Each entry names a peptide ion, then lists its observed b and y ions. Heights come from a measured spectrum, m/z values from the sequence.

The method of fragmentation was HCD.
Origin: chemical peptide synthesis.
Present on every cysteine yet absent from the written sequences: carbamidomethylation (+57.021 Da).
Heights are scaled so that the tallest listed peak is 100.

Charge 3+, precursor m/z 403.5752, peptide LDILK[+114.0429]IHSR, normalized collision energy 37
• 175.119 94 y1
• 229.118 38 b2
• 262.151 37 y2
• 342.202 4 b3
• 349.216 16 b5²⁺
• 377.720 9 y5²⁺
• 399.210 66 y3
• 405.758 8 b6²⁺
• 434.262 10 y6²⁺
• 512.294 100 y4
• 754.432 73 y5
• 810.508 9 b6
• 867.516 51 y6

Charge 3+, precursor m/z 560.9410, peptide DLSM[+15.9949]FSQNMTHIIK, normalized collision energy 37
• 147.113 100 y1
• 229.118 92 b2
• 260.197 69 y2
• 316.150 15 b3
• 373.281 38 y3
• 510.340 62 y4
• 609.819 15 y10²⁺
• 611.388 85 y5
• 742.428 46 y6
• 856.471 69 y7
• 984.530 23 y8
• 1071.562 85 y9
• 1218.630 46 y10

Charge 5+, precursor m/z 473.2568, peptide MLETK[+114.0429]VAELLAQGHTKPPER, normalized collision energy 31
• 175.119 10 y1
• 245.132 16 b2
• 249.637 4 y4²⁺
• 359.184 1 b5²⁺
• 374.174 3 b3
• 374.200 2 y10³⁺
• 401.214 7 y3
• 411.895 6 y11³⁺
• 432.738 7 y7²⁺
• 444.236 1 b7²⁺
• 449.589 3 y12³⁺
• 461.249 17 y8²⁺
• 475.222 2 b4
• 498.267 48 y4
• 508.758 1 b8²⁺
• 516.283 9 y14³⁺
• 525.278 19 y9²⁺
• 560.797 100 y10²⁺
• 617.339 71 y11²⁺
• 626.362 12 y5
• 657.360 1 b11²⁺
• 663.701 1 y17³⁺
• 673.881 36 y12²⁺
• 717.360 3 b5
• 721.390 2 b12²⁺
• 727.410 12 y6
• 738.402 15 y13²⁺
• 773.920 10 y14²⁺
• 816.428 2 b6
• 823.455 3 y15²⁺
• 864.469 3 y7
• 921.490 7 y8
• 1049.549 3 y9

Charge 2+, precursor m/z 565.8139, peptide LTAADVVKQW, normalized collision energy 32
• 205.097 100 y1
• 215.139 83 b2
• 286.176 10 b3
• 333.156 46 y2
• 461.251 99 y3
• 472.240 17 b5
• 560.319 53 y4
• 571.309 18 b6
• 659.388 22 y5
• 774.414 46 y6
• 845.452 53 y7
• 916.489 69 y8
• 926.531 53 b9
• 1017.536 18 y9

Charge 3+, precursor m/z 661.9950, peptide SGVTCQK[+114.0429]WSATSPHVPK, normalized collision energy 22
• 145.061 3 b2
• 147.113 5 y1
• 244.129 11 b3
• 244.166 27 y2
• 343.234 4 y3
• 345.177 7 b4
• 383.216 3 y7²⁺
• 418.735 3 y8²⁺
• 438.206 6 b7²⁺
• 462.251 8 y9²⁺
• 505.208 3 b5
• 531.245 15 b8²⁺
• 555.291 9 y10²⁺
• 574.761 8 b9²⁺
• 577.346 15 y5
• 610.280 7 b10²⁺
• 664.378 15 y6
• 676.359 4 y11²⁺
• 740.389 8 y12²⁺
• 765.425 25 y7
• 820.404 22 y13²⁺
• 821.376 16 b14²⁺
• 836.462 24 y8
• 870.910 100 b15²⁺
• 875.404 15 b7
• 920.462 5 y15²⁺
• 923.495 29 y9
• 1061.483 6 b8
• 1109.574 7 y10

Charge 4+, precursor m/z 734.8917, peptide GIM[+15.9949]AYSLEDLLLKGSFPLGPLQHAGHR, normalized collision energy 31
• 171.113 60 b2
• 175.119 34 y1
• 289.151 12 y5²⁺
• 318.148 100 b3
• 369.199 20 y3
• 389.185 34 b4
• 440.236 23 y4
• 458.249 42 y8²⁺
• 486.760 57 y9²⁺
• 534.627 5 y15³⁺
• 552.249 12 b5
• 572.322 6 y16³⁺
• 577.295 42 y5
• 591.828 83 y11²⁺
• 647.711 5 y18³⁺
• 665.362 18 y12²⁺
• 686.053 12 y19³⁺
• 705.354 34 y6
• 729.067 28 y20³⁺
• 737.389 72 y14²⁺
• 766.762 23 y21³⁺
• 795.773 92 y22³⁺
• 801.437 68 y15²⁺
• 818.438 6 y7
• 850.127 65 y23³⁺
• 857.979 46 y16²⁺
• 873.806 52 y24³⁺
• 914.521 34 y17²⁺
• 915.491 62 y8
• 922.818 11 y25³⁺
• 971.063 12 y18²⁺
• 972.512 55 y9
• 1028.576 20 y19²⁺
• 1085.596 17 y10
• 1093.097 28 y20²⁺
• 1182.649 32 y11
• 1193.156 20 y22²⁺

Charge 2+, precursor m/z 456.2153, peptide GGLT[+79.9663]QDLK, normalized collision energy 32
• 115.050 12 b2
• 147.113 56 y1
• 228.134 6 b3
• 260.197 100 y2
• 375.224 19 y3
• 503.282 22 y4
• 652.234 1 b6
• 684.296 6 y5

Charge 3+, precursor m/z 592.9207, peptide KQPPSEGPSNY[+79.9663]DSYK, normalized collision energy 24
• 147.113 2 y1
• 257.161 15 b2
• 354.214 2 b3
• 362.685 5 b7²⁺
• 397.208 3 y3
• 435.157 2 y6²⁺
• 454.727 2 b9²⁺
• 512.235 7 y4
• 527.200 72 y8²⁺
• 538.298 3 b5
• 555.711 44 y9²⁺
• 620.232 2 y10²⁺
• 667.341 19 b6
• 712.274 10 y12²⁺
• 724.362 30 b7
• 755.265 11 y5
• 760.801 100 y13²⁺
• 815.825 2 b14²⁺
• 869.308 19 y6
• 956.340 18 y7
• 1053.392 10 y8
• 1110.414 7 y9

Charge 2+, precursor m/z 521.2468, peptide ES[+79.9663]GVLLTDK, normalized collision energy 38
• 147.113 38 y1
• 262.140 54 y2
• 295.181 1 y5²⁺
• 297.048 2 b2
• 363.187 100 y3
• 453.138 1 b4
• 476.271 73 y4
• 589.356 72 y5
• 688.424 6 y6
• 745.445 5 y7